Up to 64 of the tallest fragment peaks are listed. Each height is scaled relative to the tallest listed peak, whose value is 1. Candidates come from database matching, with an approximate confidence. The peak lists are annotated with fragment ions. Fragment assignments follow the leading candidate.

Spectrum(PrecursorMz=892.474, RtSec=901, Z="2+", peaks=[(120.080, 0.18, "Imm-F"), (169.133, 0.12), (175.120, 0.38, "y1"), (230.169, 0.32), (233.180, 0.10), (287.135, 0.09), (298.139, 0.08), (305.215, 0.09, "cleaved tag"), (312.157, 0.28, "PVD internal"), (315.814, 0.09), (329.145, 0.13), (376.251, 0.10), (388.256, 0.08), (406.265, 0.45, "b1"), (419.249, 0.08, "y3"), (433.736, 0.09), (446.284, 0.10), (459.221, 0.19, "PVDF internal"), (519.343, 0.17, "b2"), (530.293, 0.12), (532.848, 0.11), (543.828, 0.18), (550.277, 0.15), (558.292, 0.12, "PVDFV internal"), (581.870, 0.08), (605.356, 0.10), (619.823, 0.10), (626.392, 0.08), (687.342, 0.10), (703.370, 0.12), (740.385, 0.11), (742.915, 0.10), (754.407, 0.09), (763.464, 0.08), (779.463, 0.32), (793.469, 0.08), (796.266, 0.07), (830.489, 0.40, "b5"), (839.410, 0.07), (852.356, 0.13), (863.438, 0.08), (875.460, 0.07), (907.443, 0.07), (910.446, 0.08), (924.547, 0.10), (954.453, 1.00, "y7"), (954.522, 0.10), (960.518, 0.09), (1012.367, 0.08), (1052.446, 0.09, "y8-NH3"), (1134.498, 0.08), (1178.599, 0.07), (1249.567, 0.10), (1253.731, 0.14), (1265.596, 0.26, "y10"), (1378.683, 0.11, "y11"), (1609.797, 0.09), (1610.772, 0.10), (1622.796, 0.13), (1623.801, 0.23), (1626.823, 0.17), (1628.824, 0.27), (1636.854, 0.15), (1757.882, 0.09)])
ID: [+304.2071]-TLPVDFVEC[+57.0215]LMR
Estimated confidence: fairly confident
PTMs: a TMTpro tag on the N-terminus and carbamidomethylation on C9 | Calculated mass: 1782.9333 Da | Matched intensity: 40% | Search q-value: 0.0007 | Order not fixed by the main ion series: P3-D5, F6-C9, L10-M11

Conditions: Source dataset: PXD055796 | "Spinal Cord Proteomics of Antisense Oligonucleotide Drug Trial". Species: Homo sapiens. Recorded for this sample: run type: fraction series; material: spinal cord tissue; extract: high-pH reversed-phase peptide fraction; fraction: 23. Digest: trypsin. Acquisition: HCD on Orbitrap Astral.